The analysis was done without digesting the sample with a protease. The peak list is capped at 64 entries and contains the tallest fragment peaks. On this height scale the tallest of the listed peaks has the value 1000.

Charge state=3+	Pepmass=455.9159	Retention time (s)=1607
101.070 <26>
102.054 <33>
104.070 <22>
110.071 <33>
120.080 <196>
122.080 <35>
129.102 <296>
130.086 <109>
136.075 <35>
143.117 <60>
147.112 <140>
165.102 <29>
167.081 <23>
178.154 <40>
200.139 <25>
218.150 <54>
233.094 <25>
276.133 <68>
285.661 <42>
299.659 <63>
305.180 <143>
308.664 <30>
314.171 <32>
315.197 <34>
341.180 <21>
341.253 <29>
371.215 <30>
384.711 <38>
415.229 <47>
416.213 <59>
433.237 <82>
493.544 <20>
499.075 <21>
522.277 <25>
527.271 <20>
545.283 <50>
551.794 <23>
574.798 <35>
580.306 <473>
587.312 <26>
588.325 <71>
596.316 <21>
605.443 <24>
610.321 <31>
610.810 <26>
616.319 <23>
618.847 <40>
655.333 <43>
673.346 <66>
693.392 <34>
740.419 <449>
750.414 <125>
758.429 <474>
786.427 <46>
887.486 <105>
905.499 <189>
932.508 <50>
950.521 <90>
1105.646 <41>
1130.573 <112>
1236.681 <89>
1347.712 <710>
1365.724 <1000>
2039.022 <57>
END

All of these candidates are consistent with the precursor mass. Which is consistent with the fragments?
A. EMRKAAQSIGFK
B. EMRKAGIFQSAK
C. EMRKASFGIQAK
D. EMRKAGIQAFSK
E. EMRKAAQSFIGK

B; EMRKAGIFQSAK. b and y ions matched to peaks: 9 for A, 17 for B, 11 for C, 13 for D and 9 for E.

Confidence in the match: confident, 99%
Annotation: 101.070 is immonium Q; 102.054 is a1; 120.080 is immonium F; 129.102 is y1-H2O; 130.086 is y1-NH3; 147.112 is y1; 200.139 is y2-H2O; 218.150 is y2; 233.094 is a2; 299.659 is b5-H2O^2; 305.180 is y3; 308.664 is b5^2; 384.711 is b7-H2O^2; 415.229 is y4-H2O; 416.213 is y4-NH3; 433.237 is y4; 522.277 is b9-H2O^2; 527.271 is b4-H2O; 545.283 is b4; 574.798 is b10^2; 580.306 is y5; 588.325 is a5; 610.321 is b11^2; 616.319 is b5; 618.847 is y11^2; 655.333 is b6-H2O; 673.346 is b6; 693.392 is y6; 750.414 is y7; 758.429 is a7; 786.427 is b7; 932.508 is y9-NH3; 1105.646 is y10; 1130.573 is b10-H2O; 1236.681 is y11; 1365.724 is parent